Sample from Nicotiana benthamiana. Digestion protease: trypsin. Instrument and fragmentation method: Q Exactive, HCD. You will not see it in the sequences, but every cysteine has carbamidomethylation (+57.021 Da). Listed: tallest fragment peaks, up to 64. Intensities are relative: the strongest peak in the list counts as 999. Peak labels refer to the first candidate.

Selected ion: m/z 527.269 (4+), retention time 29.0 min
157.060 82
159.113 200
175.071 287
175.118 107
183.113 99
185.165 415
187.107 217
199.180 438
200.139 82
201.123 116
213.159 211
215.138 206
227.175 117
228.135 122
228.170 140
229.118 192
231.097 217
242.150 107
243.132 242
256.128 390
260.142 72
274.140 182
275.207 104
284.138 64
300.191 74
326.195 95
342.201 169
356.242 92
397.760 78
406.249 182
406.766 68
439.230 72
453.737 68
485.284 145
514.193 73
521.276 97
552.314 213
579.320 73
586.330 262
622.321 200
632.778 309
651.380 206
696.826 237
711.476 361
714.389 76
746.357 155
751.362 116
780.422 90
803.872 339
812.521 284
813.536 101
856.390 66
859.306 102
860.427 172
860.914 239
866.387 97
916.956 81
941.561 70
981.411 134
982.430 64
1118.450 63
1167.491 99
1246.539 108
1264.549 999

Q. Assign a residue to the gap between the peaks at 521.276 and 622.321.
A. It works out to 101.045, which fits threonine (T) (residue mass 101.048).

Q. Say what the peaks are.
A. 275.207 (y2 +KK), 406.249 (y3 +M), 521.276 (y4 +D), 622.321 (y5 +T), 751.362 (y6 +E), 866.387 (y7 +D), 981.411 (y8 +D), 1167.491 (y9 +W), 1264.549 (y10 +P), 632.778 (y10++), 696.826 (y11++ +K), 746.357 (y12++ +V), 803.872 (y13++ +D), 916.956 (y15++ +LL), 175.071 (b2 +SS), 274.140 (b3 +V), 1246.539 (y10-H2O), 157.060 (b2-H2O), 256.128 (b3-H2O), 300.191 (internal SVL), 342.201 (internal LLD), 514.193 (internal PWDD)

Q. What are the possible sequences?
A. SSVLLDVKPWDDETDMKK (85%); or SSVILDVKPWDDETDMKK (15%)
The I/L forms fit the peaks equally well.

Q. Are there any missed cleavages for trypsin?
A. 1, namely after K17.

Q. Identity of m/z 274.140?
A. What appears at m/z 274.140 is b3, namely the first 3 residues (SSV), charge 1+.

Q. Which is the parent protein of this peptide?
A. Elongation factor 1-delta 1-like isoform X1 (LOC104238113, A0A1U7XW19, Nicotiana sylvestris), residues 147 to 164; it is shared, with other genes numbering 3.

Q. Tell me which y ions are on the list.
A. y2, y3, y4, y5, y6, y7, y8, y9, y10, y11, y12, y13 and y15.